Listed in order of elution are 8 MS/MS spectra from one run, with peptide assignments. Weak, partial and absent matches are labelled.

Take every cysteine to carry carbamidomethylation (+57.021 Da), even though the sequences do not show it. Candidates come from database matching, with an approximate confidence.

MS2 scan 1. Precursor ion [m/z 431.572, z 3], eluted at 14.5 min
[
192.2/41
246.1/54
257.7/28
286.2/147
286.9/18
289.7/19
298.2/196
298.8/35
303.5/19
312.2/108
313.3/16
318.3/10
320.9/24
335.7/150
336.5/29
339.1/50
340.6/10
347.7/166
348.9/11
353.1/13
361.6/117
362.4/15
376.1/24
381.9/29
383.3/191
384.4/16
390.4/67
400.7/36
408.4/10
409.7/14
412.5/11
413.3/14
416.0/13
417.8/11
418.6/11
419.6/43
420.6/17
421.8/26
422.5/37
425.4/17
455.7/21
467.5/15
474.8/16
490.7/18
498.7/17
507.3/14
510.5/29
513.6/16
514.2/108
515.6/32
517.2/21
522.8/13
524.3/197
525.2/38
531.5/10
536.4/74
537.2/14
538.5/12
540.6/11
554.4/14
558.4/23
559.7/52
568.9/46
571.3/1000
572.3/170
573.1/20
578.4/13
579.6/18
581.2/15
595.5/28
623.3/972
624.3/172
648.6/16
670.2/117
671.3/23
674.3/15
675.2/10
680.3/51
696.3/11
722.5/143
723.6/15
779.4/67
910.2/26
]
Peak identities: 246.1 is y2 +AR; 383.3 is y3 +H; 192.2 is y3(2+); 514.2 is y4 +M; 257.7 is y4(2+); 571.3 is y5 +G; 286.2 is y5(2+); 670.2 is y6 +V; 335.7 is y6(2+); 568.9 is y10(2+); 623.3 is b6; 312.2 is b6(2+); 722.5 is b7 +V; 361.6 is b7(2+); 779.4 is b8 +G; 390.4 is b8(2+); 455.7 is b9(2+) +M; 524.3 is b5 or b10(2+); 384.4 is y3 M+1; 572.3 is y5 M+1; 624.3 is b6 M+1; 671.3 is y6 M+1; 723.6 is b7 M+1
Hits:
  GVRPNVVGMHAR, very strong
Calculated mass: 1291.6932 Da | Neutral mass: 1291.694 Da

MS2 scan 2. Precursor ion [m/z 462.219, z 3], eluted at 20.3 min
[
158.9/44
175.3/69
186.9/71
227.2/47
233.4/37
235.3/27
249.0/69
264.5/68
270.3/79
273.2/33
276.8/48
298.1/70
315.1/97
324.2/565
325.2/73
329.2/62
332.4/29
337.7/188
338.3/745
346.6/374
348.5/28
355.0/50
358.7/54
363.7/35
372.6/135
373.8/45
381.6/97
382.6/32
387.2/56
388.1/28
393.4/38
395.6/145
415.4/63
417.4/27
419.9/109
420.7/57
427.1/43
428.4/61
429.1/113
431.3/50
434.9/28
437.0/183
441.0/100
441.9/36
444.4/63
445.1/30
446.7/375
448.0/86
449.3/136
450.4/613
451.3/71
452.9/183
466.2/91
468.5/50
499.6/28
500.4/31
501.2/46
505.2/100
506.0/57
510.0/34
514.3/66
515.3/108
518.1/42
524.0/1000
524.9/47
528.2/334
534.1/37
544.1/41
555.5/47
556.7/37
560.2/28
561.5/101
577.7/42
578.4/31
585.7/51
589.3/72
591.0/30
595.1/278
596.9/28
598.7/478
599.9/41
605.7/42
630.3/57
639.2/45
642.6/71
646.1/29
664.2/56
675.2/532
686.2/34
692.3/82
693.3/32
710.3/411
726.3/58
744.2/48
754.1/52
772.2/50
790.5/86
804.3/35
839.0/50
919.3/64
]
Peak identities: 466.2 is y3 +QYR; 595.1 is y4 +E; 710.3 is y5 +S[+27.9949]; 429.1 is y6(2+) +F; 528.2 is b4; 675.2 is b5 +F; 790.5 is b6 +S[+27.9949]; 395.6 is b6(2+); 919.3 is b7 +E; 524.0 is b8(2+) +Q; 448.0 is y3-18; 449.3 is y3-17; 515.3 is b8-18(2+); 338.3 is b5(2+) or y2
Hits:
  LREEFS[+27.9949]EQYR, strong
Calculated mass: 1383.6419 Da | Neutral mass: 1383.635 Da

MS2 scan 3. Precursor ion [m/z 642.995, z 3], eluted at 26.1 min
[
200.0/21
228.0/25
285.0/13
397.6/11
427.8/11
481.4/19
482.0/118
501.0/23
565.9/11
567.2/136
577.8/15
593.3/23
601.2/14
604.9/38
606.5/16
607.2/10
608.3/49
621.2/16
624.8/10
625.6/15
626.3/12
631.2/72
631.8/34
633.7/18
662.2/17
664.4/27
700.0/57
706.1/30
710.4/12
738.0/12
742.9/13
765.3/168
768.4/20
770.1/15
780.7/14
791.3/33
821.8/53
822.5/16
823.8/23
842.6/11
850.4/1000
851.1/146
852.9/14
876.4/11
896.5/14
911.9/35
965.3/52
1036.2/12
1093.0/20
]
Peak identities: 706.1 is y6; 482.0 is y9(2+) +AGK; 664.4 is y12(2+) +HID; 700.0 is y13(2+) +A; 765.3 is y14(2+) +M; 821.8 is y15(2+) +I; 567.2 is y16(3+) +G; 604.9 is y17(3+) +I; 228.0 is b2 +NI; 965.3 is b9; 200.0 is a2; 850.4 is y16(2+) or b8
Hits:
  NIGIMAHIDAGKTT[+27.9949]ATER, very weak
  NIGIMAHIDAGKTTAT[+27.9949]ER, very weak
  NIGIMAHIDAGKT[+27.9949]TATER, very weak
The doubt is over which residue is modified.
Neutral mass: 1925.963 Da

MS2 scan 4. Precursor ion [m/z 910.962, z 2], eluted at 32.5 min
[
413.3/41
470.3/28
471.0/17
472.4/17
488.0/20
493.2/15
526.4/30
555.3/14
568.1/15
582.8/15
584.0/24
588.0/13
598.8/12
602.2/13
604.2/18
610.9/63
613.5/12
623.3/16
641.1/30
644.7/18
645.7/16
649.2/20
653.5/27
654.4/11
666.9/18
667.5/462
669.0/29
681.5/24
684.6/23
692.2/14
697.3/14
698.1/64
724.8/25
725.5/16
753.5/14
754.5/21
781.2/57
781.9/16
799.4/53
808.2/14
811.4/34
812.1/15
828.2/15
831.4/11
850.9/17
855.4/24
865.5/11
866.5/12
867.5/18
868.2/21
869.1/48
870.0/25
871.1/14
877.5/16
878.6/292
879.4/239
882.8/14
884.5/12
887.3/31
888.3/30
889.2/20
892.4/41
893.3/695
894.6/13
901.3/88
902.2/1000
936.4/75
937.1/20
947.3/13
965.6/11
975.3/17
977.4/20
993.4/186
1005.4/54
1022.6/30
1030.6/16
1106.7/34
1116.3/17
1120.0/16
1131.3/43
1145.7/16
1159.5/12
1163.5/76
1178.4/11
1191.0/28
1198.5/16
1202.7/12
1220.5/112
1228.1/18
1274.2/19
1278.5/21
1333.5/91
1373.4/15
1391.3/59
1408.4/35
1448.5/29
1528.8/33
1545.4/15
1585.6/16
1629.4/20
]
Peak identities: 413.3 is y3 +HTR; 526.4 is y4 +L; 684.6 is y6 +AS; 799.4 is y7 +S[+27.9949]; 936.4 is y8 +H; 993.4 is y9 +G; 1106.7 is y10 +L; 1163.5 is y11 +G; 1220.5 is y12 +G; 610.9 is y12(2+); 1333.5 is y13 +L; 667.5 is y13(2+); 724.8 is y14(2+) +D; 1022.6 is b10; 470.3 is b4-18; 641.1 is b6-17; 698.1 is b7-17; 811.4 is b8-17; 1005.4 is b10-17; 1278.5 is b13-17; 1528.8 is b15-17; 902.2 is p-18(2+)
Hits:
  QMLDLGGLGHS[+27.9949]ASLHTR, moderate
  QMLDLGGLGHSAS[+27.9949]LHTR, very weak
The doubt is over which residue is modified.
Neutral mass: 1819.909 Da

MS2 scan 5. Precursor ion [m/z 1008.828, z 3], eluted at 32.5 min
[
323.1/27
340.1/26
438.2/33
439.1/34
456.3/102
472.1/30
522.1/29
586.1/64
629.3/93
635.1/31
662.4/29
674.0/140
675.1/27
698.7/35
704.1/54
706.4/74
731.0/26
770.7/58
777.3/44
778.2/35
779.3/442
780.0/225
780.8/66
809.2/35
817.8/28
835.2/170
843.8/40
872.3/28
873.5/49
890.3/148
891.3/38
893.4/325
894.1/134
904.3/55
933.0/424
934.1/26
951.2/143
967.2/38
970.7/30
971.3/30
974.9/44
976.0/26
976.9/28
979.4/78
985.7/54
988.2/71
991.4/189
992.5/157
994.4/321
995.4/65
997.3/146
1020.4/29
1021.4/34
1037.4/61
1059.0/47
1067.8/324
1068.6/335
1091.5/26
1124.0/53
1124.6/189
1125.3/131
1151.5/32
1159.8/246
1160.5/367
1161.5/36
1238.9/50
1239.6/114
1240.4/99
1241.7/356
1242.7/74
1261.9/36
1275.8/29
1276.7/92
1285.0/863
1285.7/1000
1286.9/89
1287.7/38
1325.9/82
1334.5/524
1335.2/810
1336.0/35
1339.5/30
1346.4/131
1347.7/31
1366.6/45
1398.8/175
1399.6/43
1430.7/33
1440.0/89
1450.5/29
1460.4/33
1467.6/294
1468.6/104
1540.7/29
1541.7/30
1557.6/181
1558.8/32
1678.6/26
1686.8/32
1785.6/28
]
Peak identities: 904.3 is y8; 1346.4 is y12; 674.0 is y12(2+); 731.0 is y13(2+) +N; 1557.6 is y14 +P; 779.3 is y14(2+); 1686.8 is y15 +E; 843.8 is y15(2+); 893.4 is y16(2+) +V; 951.2 is y17(2+) +D; 994.4 is y18(2+) +S; 1067.8 is y19(2+) +F; 1160.5 is y21(2+) +AI; 1241.7 is y22(2+) +Y; 1285.0 is y23(2+) +S; 1334.5 is y24(2+) +V; 1398.8 is y25(2+) +K; 933.0 is y25(3+); 456.3 is b4; 706.4 is b6 +SY; 777.3 is b7 +A; 1037.4 is b9 +IF; 1239.6 is b11 +SD; 1467.6 is b13 +VE; 1678.6 is b15 +PN; 1440.0 is b26(2+); 340.1 is b3-17; 438.2 is b4-18; 439.1 is b4-17; 872.3 is b8-18; 835.2 is y15-18(2+) or y15-17(2+); 890.3 is b8 or y24(3+); 1124.6 is y20(2+) or b10; 1325.9 is y24-18(2+) or y24-17(2+); 1240.4 is b11 M+1; 1468.6 is b13 M+1; 1558.8 is y14 M+1
Hits:
  NNKVSYAIFSDVEPNPT[+27.9949]TDTVNRGTEK, very weak
  NNKVSYAIFSDVEPNPTT[+27.9949]DTVNRGTEK, very weak
  NNKVSYAIFSDVEPNPTTDT[+27.9949]VNRGTEK, very weak
The doubt is over which residue is modified.
Neutral mass: 3023.462 Da

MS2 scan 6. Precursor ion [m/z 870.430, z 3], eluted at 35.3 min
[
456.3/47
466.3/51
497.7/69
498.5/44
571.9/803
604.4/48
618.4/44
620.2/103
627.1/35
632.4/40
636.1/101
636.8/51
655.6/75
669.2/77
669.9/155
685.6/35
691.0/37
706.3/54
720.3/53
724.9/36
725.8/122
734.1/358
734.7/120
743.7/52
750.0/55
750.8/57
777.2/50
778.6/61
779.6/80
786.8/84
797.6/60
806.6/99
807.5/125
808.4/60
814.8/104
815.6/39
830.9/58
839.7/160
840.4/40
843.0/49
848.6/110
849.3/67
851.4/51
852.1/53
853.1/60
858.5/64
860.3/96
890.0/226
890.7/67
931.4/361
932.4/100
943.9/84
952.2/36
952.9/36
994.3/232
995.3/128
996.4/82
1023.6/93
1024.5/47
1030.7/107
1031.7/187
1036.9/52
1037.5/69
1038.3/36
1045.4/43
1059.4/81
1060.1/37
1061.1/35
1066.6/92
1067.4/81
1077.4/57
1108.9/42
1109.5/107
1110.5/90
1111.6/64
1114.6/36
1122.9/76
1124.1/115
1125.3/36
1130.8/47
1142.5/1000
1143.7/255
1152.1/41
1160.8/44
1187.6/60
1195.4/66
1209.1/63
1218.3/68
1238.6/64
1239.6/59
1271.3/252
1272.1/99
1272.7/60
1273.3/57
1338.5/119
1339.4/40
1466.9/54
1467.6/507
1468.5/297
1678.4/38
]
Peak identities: 931.4 is y8; 1045.4 is y9 +N; 1142.5 is y10 +P; 571.9 is y10(2+); 1271.3 is y11 +E; 636.1 is y11(2+); 685.6 is y12(2+) +V; 786.8 is y14(2+) +SD; 860.3 is y15(2+) +F; 952.2 is y17(2+) +AI; 1077.4 is y19(2+) +SY; 706.3 is b6; 777.2 is b7 +A; 1037.5 is b9 +IF; 620.2 is b11(2+) +SD; 1338.5 is b12 +V; 669.9 is b12(2+); 1467.6 is b13 +E; 734.1 is b13(2+); 839.7 is b15(2+) +PN; 1125.3 is y10-17; 994.3 is b18-18(2+); 725.8 is b13-17(2+) or b13-18(2+); 932.4 is y8 M+1; 1143.7 is y10 M+1; 1339.4 is b12 M+1; 1468.5 is b13 M+1
Hits:
  NNKVSYAIFSDVEPNPT[+27.9949]TDTVNR, weak
  NNKVSYAIFSDVEPNPTT[+27.9949]DTVNR, very weak
  NNKVSYAIFSDVEPNPTTDT[+27.9949]VNR, very weak
The doubt is over which residue is modified.
Neutral mass: 2608.268 Da

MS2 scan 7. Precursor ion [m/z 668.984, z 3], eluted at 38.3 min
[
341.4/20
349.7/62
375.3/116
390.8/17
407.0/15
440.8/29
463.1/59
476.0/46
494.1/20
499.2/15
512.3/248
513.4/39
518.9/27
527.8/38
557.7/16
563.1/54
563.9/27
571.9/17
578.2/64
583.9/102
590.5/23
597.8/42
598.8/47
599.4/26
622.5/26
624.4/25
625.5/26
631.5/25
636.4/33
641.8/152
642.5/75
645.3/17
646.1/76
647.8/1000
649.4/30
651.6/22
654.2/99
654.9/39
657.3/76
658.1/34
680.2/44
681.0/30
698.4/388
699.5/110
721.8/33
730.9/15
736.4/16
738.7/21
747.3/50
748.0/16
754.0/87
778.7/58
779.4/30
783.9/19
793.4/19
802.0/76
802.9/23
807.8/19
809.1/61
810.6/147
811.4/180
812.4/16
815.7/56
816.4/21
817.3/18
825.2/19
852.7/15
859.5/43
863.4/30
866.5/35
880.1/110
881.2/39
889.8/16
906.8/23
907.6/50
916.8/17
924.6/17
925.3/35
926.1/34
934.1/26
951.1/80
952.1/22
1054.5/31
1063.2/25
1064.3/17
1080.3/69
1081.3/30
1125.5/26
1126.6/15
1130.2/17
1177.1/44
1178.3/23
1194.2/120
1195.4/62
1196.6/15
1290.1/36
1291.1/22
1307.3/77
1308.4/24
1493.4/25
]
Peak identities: 375.3 is y3 +SIR; 512.3 is y4 +H; 698.4 is y5 +W; 811.4 is y6 +I; 925.3 is y7 +N; 1054.5 is y8 +E; 527.8 is y8(2+); 1125.5 is y9 +A; 563.1 is y9(2+); 598.8 is y10(2+) +A; 754.0 is y12(2+) +M[+15.9949]Y; 866.5 is y14(2+) +KN[-17.0265]; 646.1 is b5; 809.1 is b6 +Y; 880.1 is b7 +A; 951.1 is b8 +A; 1080.3 is b9 +E; 1194.2 is b10 +N; 597.8 is b10(2+); 1307.3 is b11 +I; 654.2 is b11(2+); 1493.4 is b12 +W; 747.3 is b12(2+); 815.7 is b13(2+) +H; 494.1 is y4-18; 513.4 is y4 M+1; 699.5 is y5 M+1; 812.4 is y6 M+1; 881.2 is b7 M+1; 952.1 is b8 M+1; 1081.3 is b9 M+1; 1126.6 is y9 M+1; 1308.4 is b11 M+1
Hits:
  CIKN[-17.0265]M[+15.9949]YAAENIWHSIR, moderate
Neutral mass: 2003.930 Da

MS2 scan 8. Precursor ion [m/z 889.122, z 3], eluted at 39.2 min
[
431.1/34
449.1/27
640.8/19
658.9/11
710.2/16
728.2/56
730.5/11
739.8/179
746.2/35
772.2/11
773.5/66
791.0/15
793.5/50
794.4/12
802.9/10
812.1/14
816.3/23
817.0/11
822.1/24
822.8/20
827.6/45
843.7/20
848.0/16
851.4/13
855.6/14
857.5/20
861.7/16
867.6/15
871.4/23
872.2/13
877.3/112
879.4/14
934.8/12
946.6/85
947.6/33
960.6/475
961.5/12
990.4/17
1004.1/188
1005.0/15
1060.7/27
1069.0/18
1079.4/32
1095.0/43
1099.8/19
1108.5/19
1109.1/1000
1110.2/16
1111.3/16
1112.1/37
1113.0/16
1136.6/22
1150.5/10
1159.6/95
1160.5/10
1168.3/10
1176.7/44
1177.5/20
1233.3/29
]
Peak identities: 960.6 is y19(2+); 1004.1 is y20(2+) +S; 1060.7 is y21(2+) +L; 1109.1 is y22(2+) +P; 739.8 is y22(3+); 1233.3 is y24(2+) +FT; 449.1 is b4; 746.2 is b7 +PLS; 857.5 is b17-18(2+)
Hits:
  EAFTPLSPGANPS[+27.9949]YSSPYKGALAALK, very weak
  EAFTPLSPGANPSYS[+27.9949]SPYKGALAALK, very weak
  EAFTPLSPGANPSYSS[+27.9949]PYKGALAALK, very weak
The doubt is over which residue is modified.
Neutral mass: 2664.344 Da

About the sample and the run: Biological source: Trichococcus patagoniensis. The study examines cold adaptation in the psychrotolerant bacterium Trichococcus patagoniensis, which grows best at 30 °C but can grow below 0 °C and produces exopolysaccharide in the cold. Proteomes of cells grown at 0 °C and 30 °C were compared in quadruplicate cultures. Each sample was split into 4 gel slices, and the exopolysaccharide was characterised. Sample details: strain: DSM 18806T; material: cells; treatment: growth at 30 °C; extract: French press lysate, in-gel tryptic digest; fraction: gel slice a. Proteolytic enzyme: trypsin. Fragmentation: CID; instrument: LTQ Orbitrap. Expect fragment mass errors of up to 0.5 m/z.